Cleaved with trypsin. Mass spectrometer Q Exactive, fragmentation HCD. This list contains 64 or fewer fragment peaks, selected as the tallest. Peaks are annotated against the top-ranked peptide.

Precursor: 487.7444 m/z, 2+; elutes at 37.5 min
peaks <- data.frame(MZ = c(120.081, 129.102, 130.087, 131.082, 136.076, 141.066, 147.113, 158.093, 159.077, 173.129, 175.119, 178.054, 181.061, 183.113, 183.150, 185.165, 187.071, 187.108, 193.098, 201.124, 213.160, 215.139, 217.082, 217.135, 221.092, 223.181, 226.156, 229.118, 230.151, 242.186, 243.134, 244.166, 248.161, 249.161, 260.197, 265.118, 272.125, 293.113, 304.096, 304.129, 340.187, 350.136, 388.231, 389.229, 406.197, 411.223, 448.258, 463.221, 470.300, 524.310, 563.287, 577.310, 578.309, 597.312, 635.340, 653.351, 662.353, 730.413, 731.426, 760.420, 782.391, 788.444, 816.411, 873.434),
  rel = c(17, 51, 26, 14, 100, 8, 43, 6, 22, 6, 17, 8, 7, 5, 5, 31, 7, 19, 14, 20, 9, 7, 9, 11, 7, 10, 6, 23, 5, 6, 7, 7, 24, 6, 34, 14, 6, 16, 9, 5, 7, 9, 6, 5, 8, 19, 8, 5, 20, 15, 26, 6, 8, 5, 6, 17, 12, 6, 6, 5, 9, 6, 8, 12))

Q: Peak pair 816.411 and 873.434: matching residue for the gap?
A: Taking the difference yields 57.023, in agreement with glycine (G), residue mass 57.021.

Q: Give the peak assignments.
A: 129.102: y1-H2O | 130.087: y1-NH3 | 131.082: a2 | 136.076: imm. Y | 141.066: b2-H2O | 147.113: y1 | 159.077: b2 | 230.151: y2-H2O | 248.161: y2 | 304.129: b3-H2O | 350.136: GYE internal | 406.197: YEL internal | 411.223: y3 | 463.221: GYEL internal | 524.310: y4 | 635.340: y5-H2O | 653.351: y5 | 816.411: y6 | 873.434: y7

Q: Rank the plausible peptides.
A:
1. TGYELYTK (high, 99%)